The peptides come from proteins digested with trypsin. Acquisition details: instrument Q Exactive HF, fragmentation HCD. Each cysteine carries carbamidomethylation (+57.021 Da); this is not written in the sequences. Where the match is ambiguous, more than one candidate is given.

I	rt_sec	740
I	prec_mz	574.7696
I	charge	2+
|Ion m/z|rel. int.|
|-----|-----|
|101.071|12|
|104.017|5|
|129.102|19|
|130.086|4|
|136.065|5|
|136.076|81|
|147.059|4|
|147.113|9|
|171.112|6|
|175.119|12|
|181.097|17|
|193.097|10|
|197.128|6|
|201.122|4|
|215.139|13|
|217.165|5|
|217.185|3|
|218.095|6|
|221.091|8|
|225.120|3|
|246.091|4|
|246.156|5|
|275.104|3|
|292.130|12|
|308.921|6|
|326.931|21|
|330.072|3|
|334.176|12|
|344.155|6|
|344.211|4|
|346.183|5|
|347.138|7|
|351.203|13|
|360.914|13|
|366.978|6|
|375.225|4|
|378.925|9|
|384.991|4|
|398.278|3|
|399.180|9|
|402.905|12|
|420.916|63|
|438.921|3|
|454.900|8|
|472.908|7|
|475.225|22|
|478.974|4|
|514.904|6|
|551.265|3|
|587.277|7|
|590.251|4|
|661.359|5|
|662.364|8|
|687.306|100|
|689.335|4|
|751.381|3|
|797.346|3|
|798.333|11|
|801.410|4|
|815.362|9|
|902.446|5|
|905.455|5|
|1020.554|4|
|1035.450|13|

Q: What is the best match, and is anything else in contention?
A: IGYQPDENGR
Posterior probability: 0.99

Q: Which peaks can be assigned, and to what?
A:
- imm(Q), 101.071
- imm(Y), 136.076
- b2, 171.112
- y1, 175.119
- int GY-CO, 193.097
- int GY, 221.091
- int YQ, 292.130
- b3, 334.176
- y6(2+), 344.155
- y3, 346.183
- y7-H2O(2+), 399.180
- y4, 475.225
- y5, 590.251
- y6, 687.306
- y7-H2O, 797.346
- y7-NH3, 798.333
- y7, 815.362
- y9, 1035.450

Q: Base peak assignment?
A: At m/z 687.306 the ion is y6, which denotes the last 6 residues (PDENGR), charge 1+.

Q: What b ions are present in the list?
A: b2 and b3.